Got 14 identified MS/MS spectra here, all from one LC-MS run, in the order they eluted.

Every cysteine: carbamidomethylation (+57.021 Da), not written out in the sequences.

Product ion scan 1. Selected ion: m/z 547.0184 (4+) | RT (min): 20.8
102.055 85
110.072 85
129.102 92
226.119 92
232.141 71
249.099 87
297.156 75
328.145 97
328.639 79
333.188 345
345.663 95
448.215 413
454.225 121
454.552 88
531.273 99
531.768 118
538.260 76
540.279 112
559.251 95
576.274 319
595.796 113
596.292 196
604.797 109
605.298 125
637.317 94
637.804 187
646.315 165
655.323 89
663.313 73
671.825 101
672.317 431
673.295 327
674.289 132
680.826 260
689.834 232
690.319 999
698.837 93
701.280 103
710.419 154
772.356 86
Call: QHTGKPESTLETSVNQDTGR 90%
Bonds covered: 9 of 19
Stretches of unproven order: Q1-L10, G19-R20
Peak identities:
690.32: y6
448.22: y4
333.19: y3
673.30: y6-17
576.27: y5
689.83: b13-18^2
596.29: b11-17^2
646.32: b12-18^2
674.29: y6-17 M+1
605.30: b11^2 M+1
531.77: b10-17^2
595.80: b11-18^2
540.28: b10^2
604.80: b11^2
531.27: b10-18^2
345.66: y6^2
559.25: y5-17
698.84: b13^2
655.32: b12^2
249.10: b2-17
772.36: y7-17
110.07: immonium H
102.06: immonium E
232.14: y2

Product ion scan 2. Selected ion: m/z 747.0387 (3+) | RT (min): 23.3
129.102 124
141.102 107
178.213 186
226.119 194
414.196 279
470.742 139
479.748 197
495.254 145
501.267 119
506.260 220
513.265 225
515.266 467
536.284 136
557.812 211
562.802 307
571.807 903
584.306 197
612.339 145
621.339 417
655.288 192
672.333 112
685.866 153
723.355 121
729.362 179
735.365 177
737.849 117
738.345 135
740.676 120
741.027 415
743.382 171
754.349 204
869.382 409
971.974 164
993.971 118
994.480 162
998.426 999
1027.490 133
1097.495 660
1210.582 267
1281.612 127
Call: APQHKGHTTALVEDVCQGYK 90%
Bonds covered: 10 of 19
Stretches of unproven order: P2-Q3, H4-T9, Q17-K20
Peak identities:
998.43: y8
571.81: b11^2
1097.50: y9
515.27: b10^2
621.34: b12^2
741.03: parent-18^3
869.38: y7
562.80: b11-18^2
1210.58: y10
506.26: b10-18^2
754.35: y6
479.75: b9^2
226.12: internal PQ
655.29: y5
743.38: b14^2
971.97: y17^2
685.87: b13^2
612.34: b12-18^2
495.25: y4
470.74: b9-18^2
1027.49: y18-17^2
1281.61: y11
129.10: y1-18
723.36: y19^3
141.10: a2

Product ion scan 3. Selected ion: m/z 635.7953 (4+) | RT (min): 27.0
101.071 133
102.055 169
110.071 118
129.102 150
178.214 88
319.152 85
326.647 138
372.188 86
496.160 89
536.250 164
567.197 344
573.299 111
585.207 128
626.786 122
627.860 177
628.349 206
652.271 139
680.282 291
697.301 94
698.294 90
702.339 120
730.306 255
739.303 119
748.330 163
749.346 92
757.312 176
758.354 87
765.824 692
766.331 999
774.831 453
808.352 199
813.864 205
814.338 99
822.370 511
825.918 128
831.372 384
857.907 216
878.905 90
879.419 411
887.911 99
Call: ECSHALQAEDAHQALLETM[+15.9949]QNK 90%
Bonds covered: 10 of 21
Stretches of unproven order: E1-A5, E9-Q13, M19-K22
Peak identities:
766.33: y6
765.82: b14-18^2
822.37: y14^2
774.83: b14^2
879.42: y7
831.37: b15^2
567.20: b5-18
680.28: b6-18
730.31: b13-18^2
857.91: y15^2
813.86: y14-17^2
808.35: b7-18
102.06: a1
536.25: y4
748.33: y6-18
129.10: y1-18
101.07: immonium Q
585.21: b5
825.92: y15-64^2
702.34: y6-64
739.30: b13^2
110.07: immonium H
573.30: y5-64
887.91: b16^2
749.35: y13-17^2
698.29: b6
878.91: b16-18^2
496.16: b4-18
372.19: y3-17
319.15: y5^2

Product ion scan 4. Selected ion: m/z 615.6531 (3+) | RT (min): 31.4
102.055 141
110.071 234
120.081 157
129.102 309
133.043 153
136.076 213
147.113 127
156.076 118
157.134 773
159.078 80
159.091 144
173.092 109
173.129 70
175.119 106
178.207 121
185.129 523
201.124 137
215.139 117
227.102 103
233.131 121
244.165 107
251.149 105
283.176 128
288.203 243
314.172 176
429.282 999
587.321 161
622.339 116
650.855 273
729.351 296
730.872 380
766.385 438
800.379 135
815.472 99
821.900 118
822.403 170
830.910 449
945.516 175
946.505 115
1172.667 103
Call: ALEACGAGGLGSQMIPGKK 99%
Bonds covered: 8 of 18
Stretches of unproven order: A1-L2, A7-L10, G11-I15, P16-K18
Peak identities:
429.28: y4
157.13: a2
185.13: b2
830.91: y17^2
766.39: y16^2
730.87: y15^2
129.10: y1-18
650.86: y14^2
314.17: b3
945.52: y9
822.40: y17-17^2
133.04: immonium C(cam)
102.06: immonium E
283.18: internal PGK
147.11: y1
821.90: y17-18^2
622.34: y13^2
946.51: y9 M+1

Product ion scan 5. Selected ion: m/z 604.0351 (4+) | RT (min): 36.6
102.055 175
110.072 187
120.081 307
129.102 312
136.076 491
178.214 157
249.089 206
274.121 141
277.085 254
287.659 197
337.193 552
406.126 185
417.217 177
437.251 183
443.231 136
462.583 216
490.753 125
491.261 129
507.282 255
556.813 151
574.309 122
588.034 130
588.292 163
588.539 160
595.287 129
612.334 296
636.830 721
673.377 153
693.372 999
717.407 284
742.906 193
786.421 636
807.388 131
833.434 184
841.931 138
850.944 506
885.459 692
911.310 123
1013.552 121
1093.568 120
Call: M[+15.9949]EESGYESVLCVKPDVHVYR 99%
Bonds covered: 13 of 19
Stretches of unproven order: M1-E2, S4-Y6, P14-D15, V18-R20
Peak identities:
693.37: y11^2
636.83: y10^2
885.46: y7
786.42: y13^2
337.19: y5^2
850.94: y14^2
136.08: immonium Y
507.28: y8^2
277.09: b2
462.58: y11^3
249.09: a2
287.66: y4^2
742.91: y12^2
110.07: immonium H
406.13: b3
437.25: y3
102.06: immonium E
588.29: parent-64^4 M+1
588.54: parent-64^4 M+2
673.38: y5
556.81: y9^2
274.12: internal LC
841.93: y14-18^2
443.23: y7^2
588.03: parent-64^4
911.31: b8-18
574.31: y4
1013.55: y8

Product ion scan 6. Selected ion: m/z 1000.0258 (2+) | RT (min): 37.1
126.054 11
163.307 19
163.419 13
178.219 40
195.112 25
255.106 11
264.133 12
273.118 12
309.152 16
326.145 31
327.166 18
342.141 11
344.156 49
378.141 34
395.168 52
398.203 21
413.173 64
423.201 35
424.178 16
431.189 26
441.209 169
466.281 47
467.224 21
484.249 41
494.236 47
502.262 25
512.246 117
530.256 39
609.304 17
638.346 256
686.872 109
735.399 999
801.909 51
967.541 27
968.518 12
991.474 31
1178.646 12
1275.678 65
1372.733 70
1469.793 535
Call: SAGGASVPPPPNPAVSFPPPR 90%
Bonds covered: 9 of 20
Stretches of unproven order: S1-G4, P11-N12, P13-F17, P18-R21
Peak identities:
735.40: y14^2
1469.79: y14
638.35: y12^2
512.25: b7-18
686.87: y13^2
1372.73: y13
1275.68: y12
413.17: b6-18
344.16: b5
466.28: y4
530.26: b7
326.15: b5-18
967.54: y9
431.19: b6
195.11: internal PP
502.26: a7
609.30: b8-18
309.15: internal PPN
273.12: b4
1178.65: y11
255.11: b4-18

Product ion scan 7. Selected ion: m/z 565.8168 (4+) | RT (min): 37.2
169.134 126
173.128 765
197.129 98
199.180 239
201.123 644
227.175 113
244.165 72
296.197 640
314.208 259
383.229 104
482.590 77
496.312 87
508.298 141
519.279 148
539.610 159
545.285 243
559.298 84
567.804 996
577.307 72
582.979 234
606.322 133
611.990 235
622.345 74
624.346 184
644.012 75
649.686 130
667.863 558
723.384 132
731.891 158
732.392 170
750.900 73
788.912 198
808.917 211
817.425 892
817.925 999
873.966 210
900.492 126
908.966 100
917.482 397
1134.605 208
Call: LSLLSLGNQSLPHSSPRPASAK 99%
Bonds covered: 12 of 21
Stretches of unproven order: L1-S2, S14-K22
Peak identities:
817.93: y16^2 M+1
567.80: y11^2
817.43: y16^2
173.13: a2
201.12: b2
296.20: b3-18
667.86: y13^2
917.48: y18^2
314.21: b3
545.29: y16^3
199.18: internal LL-28
611.99: y18^3
582.98: y17^3
808.92: y16-17^2
873.97: y17^2
1134.61: y11
788.91: y15^2
624.35: y12^2
732.39: y14^2 M+1
731.89: y14^2
519.28: y10^2
723.38: y14-17^2
649.69: y19^3
900.49: y9
227.18: internal LL
908.97: y18-17^2
496.31: b5-18

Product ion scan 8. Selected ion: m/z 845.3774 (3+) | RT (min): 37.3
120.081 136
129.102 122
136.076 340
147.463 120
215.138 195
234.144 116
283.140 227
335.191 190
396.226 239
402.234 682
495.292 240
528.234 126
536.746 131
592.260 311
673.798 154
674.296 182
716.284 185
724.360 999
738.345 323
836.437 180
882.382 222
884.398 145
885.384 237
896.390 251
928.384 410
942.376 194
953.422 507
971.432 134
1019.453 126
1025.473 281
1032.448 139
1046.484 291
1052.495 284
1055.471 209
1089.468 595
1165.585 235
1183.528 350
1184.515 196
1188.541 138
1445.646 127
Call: AFAEHCPELQYVGFM[+15.9949]GCSVTSK 99%
Bonds covered: 11 of 21
Stretches of unproven order: A1-C6, P7-E8, G16-V19, S21-K22
Peak identities:
1089.47: y10
1183.53: b10
136.08: immonium Y
738.35: y7
592.26: b10^2
1025.47: y10-64
885.38: y8
1055.47: b9
1184.52: b10 M+1
942.38: b8
335.19: y3
716.28: b6
674.30: b11^2 M+1
673.80: b11^2
1032.45: y9
1188.54: y11
120.08: immonium F
1445.65: b12
528.23: b9^2
129.10: y1-18
234.14: y2

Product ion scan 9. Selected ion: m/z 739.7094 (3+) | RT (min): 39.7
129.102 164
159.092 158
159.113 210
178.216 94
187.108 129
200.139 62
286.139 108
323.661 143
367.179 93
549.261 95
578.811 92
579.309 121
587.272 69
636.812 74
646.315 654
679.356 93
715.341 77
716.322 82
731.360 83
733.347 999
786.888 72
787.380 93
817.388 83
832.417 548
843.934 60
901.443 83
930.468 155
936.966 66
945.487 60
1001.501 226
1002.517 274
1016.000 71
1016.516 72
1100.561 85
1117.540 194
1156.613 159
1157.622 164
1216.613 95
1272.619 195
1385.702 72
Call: AKAGSSEWLAVDGLVSPSNNSK 99%
Bonds covered: 11 of 21
Stretches of unproven order: A1-K2, A3-W8, S18-K22
Peak identities:
733.35: y7
646.32: y6
832.42: y8
1002.52: y10
1001.50: b10
159.11: internal VS-28
1272.62: b13
1117.54: y11
129.10: y1-18
159.09: immonium W
930.47: b9
323.66: y6^2
187.11: internal VS
286.14: internal AVD
549.26: y5
1216.61: y12
367.18: y7^2
1100.56: b11
817.39: b8
716.32: y7-17
715.34: y7-18
636.81: b13^2
1385.70: b14
200.14: b2
945.49: y9

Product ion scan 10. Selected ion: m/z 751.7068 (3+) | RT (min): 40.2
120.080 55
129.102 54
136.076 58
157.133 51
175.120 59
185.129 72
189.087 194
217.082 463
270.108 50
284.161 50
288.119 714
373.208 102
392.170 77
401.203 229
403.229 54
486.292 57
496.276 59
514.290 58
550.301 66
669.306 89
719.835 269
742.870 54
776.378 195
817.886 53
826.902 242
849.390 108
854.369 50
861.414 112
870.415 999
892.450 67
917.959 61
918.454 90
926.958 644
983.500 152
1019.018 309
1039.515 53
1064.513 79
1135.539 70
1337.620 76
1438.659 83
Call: SEALLSTLTSDASKENTLGCR 99%
Bonds covered: 12 of 20
Stretches of unproven order: S1-E2, S10-A12, S13-K14, E15-L18, G19-C20
Peak identities:
870.42: y16^2
288.12: b3
926.96: y17^2
217.08: b2
1019.02: y19^2
719.84: y13^2
826.90: y15^2
401.20: b4
776.38: y14^2
189.09: a2
983.50: y18^2
861.41: y16-18^2
849.39: y7
373.21: a4
918.45: y17-17^2
669.31: y12^2
1438.66: y13
1064.51: y9
392.17: y3
1337.62: y12
185.13: internal AL
917.96: y17-18^2
496.28: b5-18
175.12: y1
514.29: b5
486.29: a5
817.89: y15-18^2
157.13: internal AL-28
270.11: b3-18

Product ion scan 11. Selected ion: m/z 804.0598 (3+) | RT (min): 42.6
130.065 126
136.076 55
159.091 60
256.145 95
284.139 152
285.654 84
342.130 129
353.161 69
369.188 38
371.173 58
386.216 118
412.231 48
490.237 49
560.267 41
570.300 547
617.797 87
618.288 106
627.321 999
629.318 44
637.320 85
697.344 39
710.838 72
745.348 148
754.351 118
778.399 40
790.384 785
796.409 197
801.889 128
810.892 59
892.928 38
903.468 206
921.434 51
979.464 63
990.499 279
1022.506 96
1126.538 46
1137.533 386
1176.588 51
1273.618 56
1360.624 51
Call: ASPRPWTPEDPWSLYGPSPGGR 99%
Bonds covered: 12 of 21
Stretches of unproven order: A1-S2, P3-R4, P5-T7, P8-E9, P17-S18, P19-R22
Peak identities:
627.32: y7
790.38: y8
570.30: y6
1137.53: b10
990.50: y10
903.47: y9
796.41: b7
284.14: internal PW
745.35: b13-18^2
342.13: internal PED
801.89: b14-18^2
386.22: y4
754.35: b13^2
1022.51: b9
256.15: internal PW-28
617.80: b11^2
637.32: y12^2
285.65: y6^2
710.84: b12^2
353.16: internal PWS-18
159.09: immonium W
810.89: b14^2
371.17: internal PWS
136.08: immonium Y
1176.59: y11
412.23: b4
1126.54: y20^2
560.27: b10-18^2
778.40: b7-18
369.19: y4-17

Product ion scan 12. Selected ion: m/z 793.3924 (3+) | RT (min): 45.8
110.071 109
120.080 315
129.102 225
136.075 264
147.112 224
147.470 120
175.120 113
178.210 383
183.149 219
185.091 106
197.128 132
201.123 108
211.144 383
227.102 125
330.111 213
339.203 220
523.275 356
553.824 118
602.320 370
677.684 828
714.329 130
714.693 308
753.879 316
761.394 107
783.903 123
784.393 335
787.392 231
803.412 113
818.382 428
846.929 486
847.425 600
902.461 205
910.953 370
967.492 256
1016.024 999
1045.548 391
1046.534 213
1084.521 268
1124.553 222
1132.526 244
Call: MSEPLQSVVDHMATHLGVSPSR 90%
Bonds covered: 8 of 21
Stretches of unproven order: M1-E3, V9-L16, G17-S21
Peak identities:
1016.02: y19^2
677.68: y19^3
847.43: y16^2 M+1
846.93: y16^2
602.32: y6
910.95: y17^2
753.88: y14^2
967.49: y18^2
787.39: parent-18^3
339.20: internal PLQ
330.11: b3-18
902.46: y17-17^2
803.41: y15^2
175.12: y1
110.07: immonium H

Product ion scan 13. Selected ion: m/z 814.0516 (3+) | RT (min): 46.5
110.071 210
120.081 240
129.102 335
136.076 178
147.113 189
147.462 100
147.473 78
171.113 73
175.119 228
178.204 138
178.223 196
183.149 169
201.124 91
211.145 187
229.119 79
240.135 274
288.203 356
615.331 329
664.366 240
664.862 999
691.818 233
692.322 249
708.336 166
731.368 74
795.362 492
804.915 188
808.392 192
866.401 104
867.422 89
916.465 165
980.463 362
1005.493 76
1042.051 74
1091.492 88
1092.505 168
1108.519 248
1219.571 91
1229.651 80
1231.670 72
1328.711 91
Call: EKPSPSM[+15.9949]FGELLQNASTM[+15.9949]GDLR 90%
Bonds covered: 8 of 21
Stretches of unproven order: E1-L11, T17-D20
Peak identities:
795.36: y7
980.46: y9
288.20: y2
240.14: b2-18
1108.52: y10
120.08: immonium F
175.12: y1
808.39: parent-17^3
708.34: y6
866.40: y8
1219.57: b11
1091.49: y10-17
731.37: y7-64

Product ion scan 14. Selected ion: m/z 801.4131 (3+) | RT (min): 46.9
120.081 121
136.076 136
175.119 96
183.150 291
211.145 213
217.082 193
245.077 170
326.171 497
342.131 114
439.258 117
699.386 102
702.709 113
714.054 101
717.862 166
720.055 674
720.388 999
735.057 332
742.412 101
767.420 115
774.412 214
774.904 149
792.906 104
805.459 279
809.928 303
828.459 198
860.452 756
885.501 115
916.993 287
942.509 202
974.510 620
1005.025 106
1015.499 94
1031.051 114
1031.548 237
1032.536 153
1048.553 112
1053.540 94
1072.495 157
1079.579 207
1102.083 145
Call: DEPLDITALM[+15.9949]AAIQHGHEAVVR 99%
Bonds covered: 12 of 21
Stretches of unproven order: D1-E2, M10-I13, Q14-H15, G16-A19
Peak identities:
720.39: y20^3 M+1
860.45: y16^2
720.06: y20^3
974.51: y18^2
326.17: internal PLD
809.93: y15^2
916.99: y17^2
1031.55: y19^2 M+1
774.41: y14^2
1079.58: y20^2
942.51: y18-64^2
828.46: y16-64^2
217.08: a2
245.08: b2
717.86: y13^2
1032.54: y9
774.90: y14^2 M+1
439.26: internal PLDI
767.42: y7
1031.05: y19^2
342.13: b3
742.41: y14-64^2
175.12: y1
1015.50: b19^2

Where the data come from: Sample conditions: run type: standard; material: synthetic tryptic peptide pool. Fragment spectra were generated by HCD and measured on Orbitrap Fusion ETD. No biological sample was used; the peptides were synthesised.